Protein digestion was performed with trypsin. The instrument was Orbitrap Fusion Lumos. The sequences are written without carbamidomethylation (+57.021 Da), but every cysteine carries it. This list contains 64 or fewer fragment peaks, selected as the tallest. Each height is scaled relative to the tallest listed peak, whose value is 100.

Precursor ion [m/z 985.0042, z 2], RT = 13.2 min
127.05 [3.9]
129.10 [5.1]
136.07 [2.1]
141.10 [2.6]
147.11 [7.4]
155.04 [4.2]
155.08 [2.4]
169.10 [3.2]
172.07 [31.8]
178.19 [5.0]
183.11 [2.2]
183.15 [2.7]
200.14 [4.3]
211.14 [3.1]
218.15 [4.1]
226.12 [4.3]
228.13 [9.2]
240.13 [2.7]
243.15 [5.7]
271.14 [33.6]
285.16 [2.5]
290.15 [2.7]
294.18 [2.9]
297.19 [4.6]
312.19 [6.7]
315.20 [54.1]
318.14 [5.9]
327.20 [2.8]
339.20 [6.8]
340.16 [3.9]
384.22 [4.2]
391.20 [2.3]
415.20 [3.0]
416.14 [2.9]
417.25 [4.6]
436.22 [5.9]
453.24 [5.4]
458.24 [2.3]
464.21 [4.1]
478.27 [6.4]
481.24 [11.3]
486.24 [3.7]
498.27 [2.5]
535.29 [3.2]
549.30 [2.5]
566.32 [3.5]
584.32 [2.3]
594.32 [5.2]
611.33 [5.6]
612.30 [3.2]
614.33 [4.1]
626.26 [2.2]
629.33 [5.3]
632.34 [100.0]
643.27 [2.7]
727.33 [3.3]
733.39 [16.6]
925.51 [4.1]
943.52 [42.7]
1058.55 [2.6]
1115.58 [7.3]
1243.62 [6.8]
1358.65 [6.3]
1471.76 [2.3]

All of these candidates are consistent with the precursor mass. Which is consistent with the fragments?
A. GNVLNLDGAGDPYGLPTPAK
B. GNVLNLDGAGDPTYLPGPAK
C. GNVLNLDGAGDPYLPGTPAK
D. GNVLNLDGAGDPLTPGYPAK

Answer: D
Ion types: b and y; matched: 13 for A, 13 for B, 13 for C and 17 for D.

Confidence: 99%
Peak annotations: 147.11 = y1 | 218.15 = y2 | 315.20 = y3 | 478.27 = y4 | 535.29 = y5 | 632.34 = y6 | 733.39 = y7 | 943.52 = y9 | 1058.55 = y10 | 1115.58 = y11 | 1243.62 = y13 | 1358.65 = y14 | 1471.76 = y15 | 172.07 = b2 | 271.14 = b3 | 384.22 = b4 | 498.27 = b5 | 129.10 = y1-H2O | 200.14 = y2-H2O | 297.19 = y3-H2O | 925.51 = y9-H2O | 155.04 = b2-NH3 | 481.24 = b5-NH3 | 594.32 = b6-NH3 | 243.15 = a3 | 141.10 = internal PA-CO | 155.08 = internal PG | 169.10 = internal PA | 183.15 = internal PL-CO | 211.14 = internal PL | 228.13 = internal LN | 294.18 = internal PLT-H2O | 312.19 = internal PLT | 318.14 = internal PGY | 327.20 = internal NVL | 415.20 = internal PGYP | 486.24 = internal PGYPA | 629.33 = internal PLTPGY | 136.07 = imm. Y